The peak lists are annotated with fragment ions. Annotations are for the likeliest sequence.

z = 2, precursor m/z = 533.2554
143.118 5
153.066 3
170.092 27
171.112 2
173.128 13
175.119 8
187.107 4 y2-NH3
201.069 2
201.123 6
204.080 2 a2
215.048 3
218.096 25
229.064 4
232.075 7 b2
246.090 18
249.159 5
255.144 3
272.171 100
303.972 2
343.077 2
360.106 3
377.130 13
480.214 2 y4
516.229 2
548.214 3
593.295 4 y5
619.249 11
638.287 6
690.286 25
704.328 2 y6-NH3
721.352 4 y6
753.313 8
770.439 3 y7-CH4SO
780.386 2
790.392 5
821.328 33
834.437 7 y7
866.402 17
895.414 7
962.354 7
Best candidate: AC[Carbamidomethyl]LQIEM[Oxidation]GK - very likely
Explained intensity: 9%; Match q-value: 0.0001; Protein: Lamin-B2 (LMNB2, F1MJI7); Species: Bos taurus; Neutral mass: 1064.496 Da; Order not shown by the fragments: A1-C2, E6-K9

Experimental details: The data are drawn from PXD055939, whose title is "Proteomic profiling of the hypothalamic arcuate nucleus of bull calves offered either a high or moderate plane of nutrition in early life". Organism: Bos taurus. Recorded for this sample: material: hypothalamic arcuate nucleus. Cleaved with trypsin. Fragmentation by HCD; spectra measured on Q Exactive HF.